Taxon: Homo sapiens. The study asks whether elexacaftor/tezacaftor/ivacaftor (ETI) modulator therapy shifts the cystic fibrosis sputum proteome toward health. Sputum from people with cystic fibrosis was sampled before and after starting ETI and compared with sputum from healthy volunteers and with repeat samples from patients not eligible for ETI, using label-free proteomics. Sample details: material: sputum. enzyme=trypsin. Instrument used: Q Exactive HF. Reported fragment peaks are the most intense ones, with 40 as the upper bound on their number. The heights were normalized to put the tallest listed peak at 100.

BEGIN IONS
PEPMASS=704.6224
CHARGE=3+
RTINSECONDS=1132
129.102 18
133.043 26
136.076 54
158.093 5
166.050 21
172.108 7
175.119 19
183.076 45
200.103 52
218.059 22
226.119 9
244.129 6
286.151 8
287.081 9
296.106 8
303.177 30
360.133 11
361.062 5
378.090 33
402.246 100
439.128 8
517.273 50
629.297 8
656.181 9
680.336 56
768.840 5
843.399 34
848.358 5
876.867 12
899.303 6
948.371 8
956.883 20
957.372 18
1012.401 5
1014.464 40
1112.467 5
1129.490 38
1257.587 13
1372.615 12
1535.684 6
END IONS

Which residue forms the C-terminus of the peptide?
R, arginine.

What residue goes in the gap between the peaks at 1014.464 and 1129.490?
A gap of 115.026 fits aspartate (D), residue mass 115.027.

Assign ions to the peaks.
175.12 y1, 303.18 y3, 402.25 y4, 517.27 y5, 680.34 y6, 843.40 y7, 1014.46 y9, 1129.49 y10, 1257.59 y11, 629.30 y11 2+, 1372.62 y12, 1535.68 y13, 848.36 y14 2+, 876.87 y15 2+, 956.88 y16 2+, 200.10 b2, 360.13 b3, 158.09 y1-NH3, 286.15 y3-NH3, 1112.47 y10-NH3, 948.37 y16-NH3 2+, 1012.40 y17-NH3 2+, 183.08 b2-NH3, 172.11 a2, 218.06 int C[Carbamidomethyl]G, 244.13 int DK, 378.09 int C[Carbamidomethyl]GC[Carbamidomethyl], 439.13 int C[Carbamidomethyl]YD, 133.04 imm C(cam), 136.08 imm Y

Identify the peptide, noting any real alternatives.
AQC[Carbamidomethyl]GC[Carbamidomethyl]YDKDGNYYDVGAR
Assignment confidence: confident

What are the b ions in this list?
b2 and b3.